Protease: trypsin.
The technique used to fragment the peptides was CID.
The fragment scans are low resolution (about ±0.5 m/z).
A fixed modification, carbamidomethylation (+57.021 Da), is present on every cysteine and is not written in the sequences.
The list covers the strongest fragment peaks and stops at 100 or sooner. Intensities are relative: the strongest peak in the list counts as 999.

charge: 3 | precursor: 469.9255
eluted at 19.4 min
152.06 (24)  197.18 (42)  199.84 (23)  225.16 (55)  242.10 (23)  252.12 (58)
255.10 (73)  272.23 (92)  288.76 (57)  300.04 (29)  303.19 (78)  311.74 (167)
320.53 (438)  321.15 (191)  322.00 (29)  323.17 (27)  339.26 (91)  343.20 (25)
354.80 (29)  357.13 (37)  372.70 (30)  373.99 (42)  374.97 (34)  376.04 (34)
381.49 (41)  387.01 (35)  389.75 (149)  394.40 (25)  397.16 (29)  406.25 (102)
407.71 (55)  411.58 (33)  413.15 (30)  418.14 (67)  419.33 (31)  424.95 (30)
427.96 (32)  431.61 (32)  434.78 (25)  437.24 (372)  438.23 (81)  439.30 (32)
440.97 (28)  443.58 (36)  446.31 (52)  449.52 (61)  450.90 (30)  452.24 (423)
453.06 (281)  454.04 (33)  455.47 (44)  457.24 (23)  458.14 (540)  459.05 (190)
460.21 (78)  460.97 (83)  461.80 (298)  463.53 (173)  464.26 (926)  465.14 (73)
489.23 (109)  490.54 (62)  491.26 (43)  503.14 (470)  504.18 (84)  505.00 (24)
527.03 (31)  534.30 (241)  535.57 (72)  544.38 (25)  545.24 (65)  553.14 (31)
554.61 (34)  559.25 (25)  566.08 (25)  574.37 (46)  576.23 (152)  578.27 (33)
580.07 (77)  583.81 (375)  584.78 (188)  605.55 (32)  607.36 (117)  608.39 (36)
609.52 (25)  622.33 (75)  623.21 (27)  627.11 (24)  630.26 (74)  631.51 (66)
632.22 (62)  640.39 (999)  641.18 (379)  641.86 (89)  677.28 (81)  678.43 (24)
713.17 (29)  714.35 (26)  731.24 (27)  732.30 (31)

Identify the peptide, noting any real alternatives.
KLVSMATTSADRK (prob. 99%)

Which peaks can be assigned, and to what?
242.10 -> b2; 303.19 -> y2; 339.26 -> y6++; 389.75 -> y7++ or y11+++; 464.26 -> p-H2O+++; 489.23 -> y4; 534.30 -> y10++; 576.23 -> y5; 583.81 -> y11++; 640.39 -> y12++; 677.28 -> y6; 678.43 -> y6 13C